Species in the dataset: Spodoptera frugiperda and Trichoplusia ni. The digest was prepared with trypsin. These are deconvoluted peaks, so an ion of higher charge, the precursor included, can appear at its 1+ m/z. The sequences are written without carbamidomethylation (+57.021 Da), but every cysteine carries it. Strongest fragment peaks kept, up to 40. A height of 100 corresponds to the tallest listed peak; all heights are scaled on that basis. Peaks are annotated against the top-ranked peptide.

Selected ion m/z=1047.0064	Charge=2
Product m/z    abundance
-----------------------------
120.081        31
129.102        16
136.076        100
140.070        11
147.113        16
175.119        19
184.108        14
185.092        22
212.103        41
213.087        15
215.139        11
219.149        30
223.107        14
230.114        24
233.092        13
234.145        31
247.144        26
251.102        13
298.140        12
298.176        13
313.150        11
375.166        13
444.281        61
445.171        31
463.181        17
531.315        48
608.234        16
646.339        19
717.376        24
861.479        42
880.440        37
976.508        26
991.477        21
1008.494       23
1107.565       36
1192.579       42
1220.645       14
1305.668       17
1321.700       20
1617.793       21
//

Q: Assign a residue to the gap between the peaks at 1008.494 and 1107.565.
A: Delta = 99.071; match: valine (V) (residue mass 99.068).

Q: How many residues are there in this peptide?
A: 18 amino acid residues.

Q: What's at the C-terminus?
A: Lysine (K)

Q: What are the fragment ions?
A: y(1)-H2O 129.10; imm(Y) 136.08; y(1) 147.11; int. SP 185.09; b(2)-H2O 212.10; b(2)-NH3 213.09; int. TL 215.14; int. YS-CO 223.11; b(2) 230.11; int. YS-H2O 233.09; y(2) 234.15; int. YS 251.10; int. SPL 298.18; b(3)-H2O 375.17; y(4) 444.28; b(4)-NH3 463.18; y(5) 531.32; y(6) 646.34; y(7) 717.38; y(8) 880.44; y(9)-NH3 991.48; y(9) 1008.49; y(10) 1107.57; y(11) 1220.65; y(12) 1321.70

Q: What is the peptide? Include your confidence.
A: QTYSYETLVQYADSPLSK, very strong